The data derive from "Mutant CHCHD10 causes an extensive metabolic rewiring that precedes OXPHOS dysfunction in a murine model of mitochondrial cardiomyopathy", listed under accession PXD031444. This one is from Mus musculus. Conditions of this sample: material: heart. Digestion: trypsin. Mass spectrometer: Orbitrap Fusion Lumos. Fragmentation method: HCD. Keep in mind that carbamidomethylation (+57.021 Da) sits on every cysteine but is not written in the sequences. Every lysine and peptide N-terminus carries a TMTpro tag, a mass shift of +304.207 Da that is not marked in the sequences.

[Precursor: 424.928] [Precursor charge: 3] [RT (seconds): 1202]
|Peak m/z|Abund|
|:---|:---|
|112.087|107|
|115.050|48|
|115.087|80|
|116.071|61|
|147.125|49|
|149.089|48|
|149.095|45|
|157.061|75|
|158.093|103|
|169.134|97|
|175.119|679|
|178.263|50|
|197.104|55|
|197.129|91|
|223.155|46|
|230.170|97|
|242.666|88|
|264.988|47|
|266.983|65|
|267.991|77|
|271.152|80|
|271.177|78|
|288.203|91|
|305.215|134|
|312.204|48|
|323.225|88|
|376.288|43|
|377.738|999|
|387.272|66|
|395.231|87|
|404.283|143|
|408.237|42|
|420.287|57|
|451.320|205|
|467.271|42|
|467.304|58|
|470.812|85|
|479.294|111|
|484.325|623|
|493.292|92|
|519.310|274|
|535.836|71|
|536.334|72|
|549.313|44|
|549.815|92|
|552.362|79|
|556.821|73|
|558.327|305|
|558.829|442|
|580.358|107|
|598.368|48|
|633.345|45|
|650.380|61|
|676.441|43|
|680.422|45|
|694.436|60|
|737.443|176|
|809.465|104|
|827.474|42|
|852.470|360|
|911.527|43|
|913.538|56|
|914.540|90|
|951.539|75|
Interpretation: VDGGRPVLR (prob. 0.99)
PTMs: only the fixed ones
Molecular formula: C49[13C]7H98N16[15N]2O15
Matched intensity: 61%
From protein: Basement membrane-specific heparan sulfate proteoglycan core protein (Hspg2, Q05793)
Observed mass: 1271.762 Da
Order not fixed by the main ion series: G3-R5
Assigned peaks:
ion	m/z
y1	175.119
y2	288.203
y3	387.272
y4	484.325
y4^2+	242.666
y7^2+	377.738
b1	404.283
b2	519.310
b5^2+	395.231
b7^2+	493.292
y1-17	158.093
y2-17	271.177
y5-17^2+	312.204
y6-17	680.422
y7-17	737.443
y8-17	852.470
b3-18	558.327
a1	376.288
int GG	115.050
int PV-28	169.134
int PV	197.129
int GGR	271.152
imm(R-17)	112.087
whole tag	305.215